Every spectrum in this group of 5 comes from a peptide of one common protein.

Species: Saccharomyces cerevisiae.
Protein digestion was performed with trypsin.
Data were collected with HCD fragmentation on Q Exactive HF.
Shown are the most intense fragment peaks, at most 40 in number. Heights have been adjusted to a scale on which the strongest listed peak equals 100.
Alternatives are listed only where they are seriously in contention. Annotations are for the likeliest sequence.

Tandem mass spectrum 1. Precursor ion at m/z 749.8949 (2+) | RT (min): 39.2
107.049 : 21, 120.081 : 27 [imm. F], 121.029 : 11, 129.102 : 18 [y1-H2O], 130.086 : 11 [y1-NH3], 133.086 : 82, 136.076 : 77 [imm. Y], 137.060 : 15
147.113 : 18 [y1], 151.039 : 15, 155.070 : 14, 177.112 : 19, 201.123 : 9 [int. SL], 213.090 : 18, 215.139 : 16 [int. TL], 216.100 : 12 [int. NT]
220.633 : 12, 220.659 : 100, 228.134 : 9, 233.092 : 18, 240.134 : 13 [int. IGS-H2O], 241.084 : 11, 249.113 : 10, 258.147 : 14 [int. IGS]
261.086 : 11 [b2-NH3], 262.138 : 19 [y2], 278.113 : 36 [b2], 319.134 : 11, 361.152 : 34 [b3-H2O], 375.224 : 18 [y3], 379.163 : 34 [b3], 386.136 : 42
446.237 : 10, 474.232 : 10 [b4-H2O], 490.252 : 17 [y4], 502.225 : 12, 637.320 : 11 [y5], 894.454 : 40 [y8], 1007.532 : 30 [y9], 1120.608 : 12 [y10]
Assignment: YNTLIGSLFDIDK (99%)

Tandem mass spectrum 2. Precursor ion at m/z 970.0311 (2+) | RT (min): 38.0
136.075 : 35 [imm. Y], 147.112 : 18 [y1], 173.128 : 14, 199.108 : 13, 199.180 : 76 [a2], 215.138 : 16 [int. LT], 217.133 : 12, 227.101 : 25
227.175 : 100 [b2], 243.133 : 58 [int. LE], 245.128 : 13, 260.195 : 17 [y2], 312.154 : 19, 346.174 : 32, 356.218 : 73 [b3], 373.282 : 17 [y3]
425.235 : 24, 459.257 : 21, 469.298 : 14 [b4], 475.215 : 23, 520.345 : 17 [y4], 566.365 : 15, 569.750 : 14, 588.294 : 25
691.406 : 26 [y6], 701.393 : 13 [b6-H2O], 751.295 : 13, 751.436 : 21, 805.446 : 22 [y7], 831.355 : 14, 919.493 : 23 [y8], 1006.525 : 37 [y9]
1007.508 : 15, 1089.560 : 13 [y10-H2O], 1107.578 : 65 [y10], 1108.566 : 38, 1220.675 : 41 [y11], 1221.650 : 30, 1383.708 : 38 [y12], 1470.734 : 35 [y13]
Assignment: ILELSYLTSNNGNFLLK (99%)

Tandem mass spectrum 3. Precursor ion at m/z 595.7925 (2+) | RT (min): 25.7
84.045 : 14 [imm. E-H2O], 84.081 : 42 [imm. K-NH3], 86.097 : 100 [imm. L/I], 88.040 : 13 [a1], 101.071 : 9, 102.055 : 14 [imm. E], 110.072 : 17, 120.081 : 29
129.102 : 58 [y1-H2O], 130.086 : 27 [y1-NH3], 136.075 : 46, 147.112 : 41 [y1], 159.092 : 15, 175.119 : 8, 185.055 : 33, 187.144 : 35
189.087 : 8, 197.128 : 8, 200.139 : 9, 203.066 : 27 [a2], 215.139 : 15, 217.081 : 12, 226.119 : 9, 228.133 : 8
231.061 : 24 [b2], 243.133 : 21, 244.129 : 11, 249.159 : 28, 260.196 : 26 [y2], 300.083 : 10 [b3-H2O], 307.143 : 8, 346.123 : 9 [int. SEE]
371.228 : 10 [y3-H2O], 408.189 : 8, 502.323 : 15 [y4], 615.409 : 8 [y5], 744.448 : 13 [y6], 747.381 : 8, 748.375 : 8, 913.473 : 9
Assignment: DDSEEILEIK (99%)

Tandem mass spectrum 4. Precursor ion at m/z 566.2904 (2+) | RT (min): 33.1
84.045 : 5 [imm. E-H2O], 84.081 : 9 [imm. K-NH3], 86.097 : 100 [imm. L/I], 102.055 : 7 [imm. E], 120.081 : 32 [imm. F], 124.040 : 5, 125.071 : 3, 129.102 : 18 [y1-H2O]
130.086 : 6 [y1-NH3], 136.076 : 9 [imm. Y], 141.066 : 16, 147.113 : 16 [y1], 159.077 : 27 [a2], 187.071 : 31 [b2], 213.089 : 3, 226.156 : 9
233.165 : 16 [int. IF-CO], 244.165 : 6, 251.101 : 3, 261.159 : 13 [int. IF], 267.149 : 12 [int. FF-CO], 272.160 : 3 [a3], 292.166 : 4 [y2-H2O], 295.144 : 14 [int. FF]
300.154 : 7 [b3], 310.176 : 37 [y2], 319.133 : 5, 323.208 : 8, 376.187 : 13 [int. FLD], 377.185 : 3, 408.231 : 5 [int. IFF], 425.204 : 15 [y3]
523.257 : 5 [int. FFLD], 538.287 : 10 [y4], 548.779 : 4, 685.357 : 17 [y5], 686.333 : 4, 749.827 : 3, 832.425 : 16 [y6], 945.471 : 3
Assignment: GEIFFLDYK (99%)

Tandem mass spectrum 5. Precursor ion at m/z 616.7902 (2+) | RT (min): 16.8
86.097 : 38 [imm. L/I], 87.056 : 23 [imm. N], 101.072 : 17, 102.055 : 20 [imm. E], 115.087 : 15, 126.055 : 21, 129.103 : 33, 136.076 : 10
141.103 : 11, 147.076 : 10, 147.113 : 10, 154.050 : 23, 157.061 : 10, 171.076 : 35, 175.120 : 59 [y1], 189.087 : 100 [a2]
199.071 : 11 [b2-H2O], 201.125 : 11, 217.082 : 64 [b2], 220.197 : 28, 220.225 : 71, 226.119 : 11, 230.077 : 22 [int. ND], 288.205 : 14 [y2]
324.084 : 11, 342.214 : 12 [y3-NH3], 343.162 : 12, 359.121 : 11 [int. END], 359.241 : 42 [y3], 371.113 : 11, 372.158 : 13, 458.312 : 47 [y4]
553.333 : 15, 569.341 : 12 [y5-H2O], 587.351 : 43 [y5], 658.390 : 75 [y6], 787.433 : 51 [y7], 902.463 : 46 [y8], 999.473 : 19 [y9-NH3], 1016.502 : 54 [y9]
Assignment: SENDEAEVALR (99%)

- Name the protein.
  E3 ubiquitin-protein ligase linker protein MMS1 (MMS1, Q06211).

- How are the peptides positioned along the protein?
  YNTLIGSLFDIDK (128-140), ILELSYLTSNNGNFLLK (930-946), DDSEEILEIK (994-1003), GEIFFLDYK (1065-1073), SENDEAEVALR (1259-1269).

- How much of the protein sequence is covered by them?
  60 of its 1407 residues (4%).